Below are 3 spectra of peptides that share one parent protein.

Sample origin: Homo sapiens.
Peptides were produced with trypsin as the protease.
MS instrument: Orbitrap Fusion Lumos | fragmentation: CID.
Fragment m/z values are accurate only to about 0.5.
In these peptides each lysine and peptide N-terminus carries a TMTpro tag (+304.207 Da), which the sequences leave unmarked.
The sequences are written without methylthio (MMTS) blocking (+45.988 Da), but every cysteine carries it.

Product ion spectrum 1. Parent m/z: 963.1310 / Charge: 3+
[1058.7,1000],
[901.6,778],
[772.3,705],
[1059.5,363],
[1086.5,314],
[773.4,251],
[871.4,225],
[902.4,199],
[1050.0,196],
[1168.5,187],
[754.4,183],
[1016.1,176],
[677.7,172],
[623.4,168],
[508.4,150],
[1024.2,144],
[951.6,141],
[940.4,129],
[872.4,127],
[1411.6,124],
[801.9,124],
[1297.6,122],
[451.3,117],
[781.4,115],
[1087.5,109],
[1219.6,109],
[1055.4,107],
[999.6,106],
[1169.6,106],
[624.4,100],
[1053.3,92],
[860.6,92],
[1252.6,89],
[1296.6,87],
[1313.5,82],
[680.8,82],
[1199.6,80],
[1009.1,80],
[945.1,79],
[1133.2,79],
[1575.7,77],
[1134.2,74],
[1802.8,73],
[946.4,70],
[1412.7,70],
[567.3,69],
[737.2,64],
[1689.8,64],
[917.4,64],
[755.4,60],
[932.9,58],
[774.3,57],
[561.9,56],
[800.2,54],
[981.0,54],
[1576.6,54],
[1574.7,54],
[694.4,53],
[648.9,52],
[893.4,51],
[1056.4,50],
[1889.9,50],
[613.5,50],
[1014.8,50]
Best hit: TGGAYGEDLGADYNLSQVCDGK
How sure: very high
Annotated peaks: [(1058.7, "b18^2"), (901.6, "b15^2"), (772.3, "y4"), (1086.5, "y7"), (773.4, "y4 13C"), (871.4, "y5"), (1050.0, "b18-18^2 or b18-17^2"), (1168.5, "b9"), (754.4, "b5"), (623.4, "y3"), (508.4, "y2"), (940.4, "b7"), (872.4, "y5 13C"), (1411.6, "b12"), (451.3, "y1"), (1087.5, "y7 13C"), (1055.4, "b8"), (999.6, "y6"), (1169.6, "b9 13C"), (860.6, "y13^2"), (1296.6, "b11"), (1313.5, "y9"), (1199.6, "y8"), (1009.1, "b17^2"), (945.1, "b16^2"), (1133.2, "b19^2"), (1412.7, "b12 13C"), (1574.7, "b13"), (648.9, "b11^2"), (1056.4, "b8 13C")]

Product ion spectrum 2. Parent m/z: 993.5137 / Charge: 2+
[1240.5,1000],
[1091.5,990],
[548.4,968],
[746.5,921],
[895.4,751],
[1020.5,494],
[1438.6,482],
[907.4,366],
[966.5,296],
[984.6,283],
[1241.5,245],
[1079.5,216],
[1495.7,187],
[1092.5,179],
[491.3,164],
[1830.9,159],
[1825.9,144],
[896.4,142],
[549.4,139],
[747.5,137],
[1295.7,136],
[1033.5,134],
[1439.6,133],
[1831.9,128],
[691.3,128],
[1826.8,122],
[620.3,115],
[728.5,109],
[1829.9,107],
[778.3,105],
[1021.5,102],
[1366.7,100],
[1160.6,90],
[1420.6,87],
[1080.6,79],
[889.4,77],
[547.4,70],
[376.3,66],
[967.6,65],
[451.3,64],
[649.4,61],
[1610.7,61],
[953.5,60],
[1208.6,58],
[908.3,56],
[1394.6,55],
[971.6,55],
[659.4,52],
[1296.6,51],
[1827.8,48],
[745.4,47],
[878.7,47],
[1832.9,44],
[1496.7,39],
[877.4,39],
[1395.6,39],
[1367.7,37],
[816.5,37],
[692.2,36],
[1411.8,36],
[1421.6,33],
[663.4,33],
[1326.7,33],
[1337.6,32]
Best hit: ADEASELACPTPK
How sure: very high
Annotated peaks: [(1240.5, "b9"), (1091.5, "b8"), (548.4, "y2"), (746.5, "y4"), (895.4, "y5"), (1020.5, "b7"), (1438.6, "b11"), (907.4, "b6"), (966.5, "y6"), (984.6, "prec-18^2"), (1241.5, "b9 13C"), (1079.5, "y7"), (1495.7, "y11"), (1092.5, "b8 13C"), (491.3, "b2"), (896.4, "y5 13C"), (549.4, "y2 13C"), (747.5, "y4 13C"), (1295.7, "y9"), (1439.6, "b11 13C"), (691.3, "b4"), (620.3, "b3"), (728.5, "y4-18"), (778.3, "b5"), (1021.5, "b7 13C"), (1366.7, "y10"), (1420.6, "b11-18"), (1080.6, "y7 13C"), (889.4, "b6-18"), (376.3, "b1"), (967.6, "y6 13C"), (451.3, "y1"), (649.4, "y3"), (1610.7, "y12"), (1208.6, "y8"), (908.3, "b6 13C"), (1296.6, "y9 13C"), (1496.7, "y11 13C"), (877.4, "y5-18"), (1367.7, "y10 13C"), (692.2, "b4 13C"), (1421.6, "b11-18 13C"), (663.4, "a4"), (1337.6, "b10")]

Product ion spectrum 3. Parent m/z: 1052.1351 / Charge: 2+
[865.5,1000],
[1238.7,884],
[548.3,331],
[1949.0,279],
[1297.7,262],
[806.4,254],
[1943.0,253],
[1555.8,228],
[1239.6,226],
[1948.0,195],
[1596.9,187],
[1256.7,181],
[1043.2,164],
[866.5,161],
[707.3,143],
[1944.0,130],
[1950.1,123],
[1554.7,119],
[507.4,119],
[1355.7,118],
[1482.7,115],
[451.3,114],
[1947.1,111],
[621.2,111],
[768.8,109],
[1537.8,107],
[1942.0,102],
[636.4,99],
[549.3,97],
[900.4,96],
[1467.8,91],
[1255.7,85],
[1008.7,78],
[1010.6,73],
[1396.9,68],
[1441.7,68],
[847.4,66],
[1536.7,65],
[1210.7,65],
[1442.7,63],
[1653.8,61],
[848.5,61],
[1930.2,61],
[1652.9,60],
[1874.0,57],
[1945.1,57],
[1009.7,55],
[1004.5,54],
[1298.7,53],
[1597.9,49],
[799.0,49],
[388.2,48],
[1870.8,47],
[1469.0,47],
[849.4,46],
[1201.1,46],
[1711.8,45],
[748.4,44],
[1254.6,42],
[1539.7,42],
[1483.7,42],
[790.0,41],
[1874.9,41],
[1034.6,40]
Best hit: SDEAVKPFGLK
How sure: very high
Annotated peaks: [(865.5, "y5"), (1238.7, "b6"), (1297.7, "y6"), (806.4, "b5"), (1239.6, "b6 13C"), (1596.9, "y9"), (1043.2, "prec-18^2"), (866.5, "y5 13C"), (707.3, "b4"), (507.4, "b2"), (1482.7, "b8"), (451.3, "y1"), (621.2, "y3"), (636.4, "b3"), (1467.8, "y8"), (1396.9, "y7"), (1210.7, "a6"), (1653.8, "b10 13C"), (1652.9, "b10"), (1298.7, "y6 13C"), (1597.9, "y9 13C"), (799.0, "y9^2"), (1469.0, "y8 13C"), (1539.7, "b9"), (1483.7, "b8 13C"), (790.0, "y9-18^2")]

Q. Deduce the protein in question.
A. Fatty acid synthase (FASN, P49327).